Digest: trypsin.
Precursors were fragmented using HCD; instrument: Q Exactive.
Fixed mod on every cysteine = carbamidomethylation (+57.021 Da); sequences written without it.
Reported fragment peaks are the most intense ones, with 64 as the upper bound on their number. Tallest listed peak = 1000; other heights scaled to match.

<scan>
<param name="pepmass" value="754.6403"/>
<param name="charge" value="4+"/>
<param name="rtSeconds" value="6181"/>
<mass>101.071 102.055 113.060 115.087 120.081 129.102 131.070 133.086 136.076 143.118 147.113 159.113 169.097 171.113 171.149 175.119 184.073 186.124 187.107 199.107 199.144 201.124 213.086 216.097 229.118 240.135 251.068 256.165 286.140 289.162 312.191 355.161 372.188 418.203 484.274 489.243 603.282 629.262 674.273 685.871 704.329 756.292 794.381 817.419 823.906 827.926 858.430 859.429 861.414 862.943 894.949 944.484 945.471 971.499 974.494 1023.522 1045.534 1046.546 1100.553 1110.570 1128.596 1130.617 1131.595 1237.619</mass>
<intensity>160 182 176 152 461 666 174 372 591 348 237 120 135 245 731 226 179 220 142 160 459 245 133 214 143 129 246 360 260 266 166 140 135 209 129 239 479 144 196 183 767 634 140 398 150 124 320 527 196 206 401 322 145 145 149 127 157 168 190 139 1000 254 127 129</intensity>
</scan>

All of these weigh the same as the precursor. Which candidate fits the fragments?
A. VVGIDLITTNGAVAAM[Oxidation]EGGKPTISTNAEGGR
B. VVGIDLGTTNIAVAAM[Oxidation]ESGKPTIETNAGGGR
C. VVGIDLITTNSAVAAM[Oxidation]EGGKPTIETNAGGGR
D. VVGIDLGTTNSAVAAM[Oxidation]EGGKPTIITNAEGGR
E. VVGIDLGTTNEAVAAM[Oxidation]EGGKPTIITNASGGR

VVGIDLGTTNSAVAAM[Oxidation]EGGKPTIITNAEGGR (D). In terms of matched b and y ions, the counts are 9 for A, 6 for B, 5 for C, 17 for D and 6 for E.

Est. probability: 99%
Interpreted peaks:
- 102.055: E immonium
- 143.118: GI-CO internal
- 171.113: GI internal
- 171.149: a2
- 175.119: y1
- 186.124: GK internal
- 199.107: PT internal
- 199.144: b2
- 201.124: ID-CO internal
- 216.097: TN internal
- 229.118: ID internal
- 256.165: b3
- 286.140: GID internal
- 289.162: y3
- 312.191: PTI internal
- 372.188: NSAV internal
- 418.203: y4
- 484.274: b5
- 489.243: y5
- 603.282: y6
- 685.871: y14++
- 704.329: y7
- 817.419: y8
- 823.906: y16++
- 859.429: y17++
- 862.943: y18-CH4SO++
- 894.949: y18++
- 944.484: b20++
- 971.499: y20-NH3++
- 1023.522: y21++
- 1110.570: b12-H2O
- 1128.596: b12